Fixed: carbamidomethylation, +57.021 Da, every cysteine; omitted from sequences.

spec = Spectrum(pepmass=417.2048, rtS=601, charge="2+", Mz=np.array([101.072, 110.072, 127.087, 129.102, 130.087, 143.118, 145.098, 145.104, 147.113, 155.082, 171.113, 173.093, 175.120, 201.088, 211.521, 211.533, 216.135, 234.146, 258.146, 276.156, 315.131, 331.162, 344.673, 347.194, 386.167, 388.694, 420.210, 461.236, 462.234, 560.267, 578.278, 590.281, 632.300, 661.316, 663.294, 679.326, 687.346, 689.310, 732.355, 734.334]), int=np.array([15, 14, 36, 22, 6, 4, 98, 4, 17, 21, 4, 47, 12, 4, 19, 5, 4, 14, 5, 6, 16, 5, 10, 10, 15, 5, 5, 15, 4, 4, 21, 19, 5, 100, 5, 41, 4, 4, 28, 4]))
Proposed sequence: TAAENAEK (prob. 0.99)
Formula: C33H56N10O15
Precursor error: +2.9 ppm
Neutral mass: 832.395 Da
Order taken from the database: none
Ion assignments: 147.11 -> y1 +K, 276.16 -> y2 +E, 347.19 -> y3 +A, 461.24 -> y4 +N, 590.28 -> y5 +E, 661.32 -> y6 +A, 331.16 -> y6^2, 732.36 -> y7 +A, 173.09 -> b2 +TA, 129.10 -> y1-H2O, 130.09 -> y1-NH3, 258.15 -> y2-H2O, 155.08 -> b2-H2O, 145.10 -> a2, 216.14 -> a3, 201.09 -> int. AE, 315.13 -> int. AEN, 386.17 -> int. AAEN

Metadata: Sample: Homo sapiens. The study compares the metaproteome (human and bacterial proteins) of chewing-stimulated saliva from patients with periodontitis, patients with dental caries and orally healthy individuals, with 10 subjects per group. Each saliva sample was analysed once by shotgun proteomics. The sample: material: stimulated saliva; extract: LysC and trypsin digest; method: nano-LC C18 reversed phase, Q Exactive HF, top12 DDA HCD. Proteolytic enzyme: trypsin. These are HCD spectra.